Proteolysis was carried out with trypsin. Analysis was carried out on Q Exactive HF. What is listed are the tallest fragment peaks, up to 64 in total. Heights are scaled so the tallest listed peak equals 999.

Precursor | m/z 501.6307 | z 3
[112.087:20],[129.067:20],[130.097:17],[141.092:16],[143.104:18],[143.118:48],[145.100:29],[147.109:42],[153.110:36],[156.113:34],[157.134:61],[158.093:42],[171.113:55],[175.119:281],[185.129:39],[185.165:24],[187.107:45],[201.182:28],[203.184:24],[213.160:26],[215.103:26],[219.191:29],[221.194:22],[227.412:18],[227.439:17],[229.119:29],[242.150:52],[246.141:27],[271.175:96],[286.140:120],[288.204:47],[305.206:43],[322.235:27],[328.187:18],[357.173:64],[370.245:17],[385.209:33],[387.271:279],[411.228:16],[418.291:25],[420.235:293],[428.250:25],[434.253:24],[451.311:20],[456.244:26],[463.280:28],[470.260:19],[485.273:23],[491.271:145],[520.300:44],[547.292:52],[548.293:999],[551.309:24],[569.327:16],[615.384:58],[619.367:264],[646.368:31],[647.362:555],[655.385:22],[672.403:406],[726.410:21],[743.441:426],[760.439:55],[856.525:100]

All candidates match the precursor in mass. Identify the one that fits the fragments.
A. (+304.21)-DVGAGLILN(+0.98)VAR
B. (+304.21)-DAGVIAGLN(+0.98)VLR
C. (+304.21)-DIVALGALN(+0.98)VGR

The answer is B.

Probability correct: 0.99
Explained peaks: 548.29: b3, 647.36: b4, 743.44: y7, 672.40: y6, 420.24: b1, 175.12: y1, 387.27: y3, 619.37: a4, 491.27: b2, 286.14: internal GLN(+0.98), 856.53: y8, 271.18: y2-NH3, 157.13: internal IA-CO, 615.38: y5, 171.11: internal GL, 760.44: b5, 242.15: internal IAG, 143.12: internal GL-CO, 288.20: y2, 187.11: internal N(+0.98)V-CO, 520.30: a3, 158.09: y1-NH3, 185.13: internal IA, 385.21: internal GLN(+0.98)V, 229.12: internal LN(+0.98), 463.28: a2, 213.16: internal VI, 215.10: internal N(+0.98)V, 185.17: internal VI-CO, 485.27: y4-NH3, 655.39: y6-NH3, 726.41: y7-NH3, 112.09: imm R-NH3, 129.07: internal AG, 328.19: y6-NH3(2+), 370.25: y3-NH3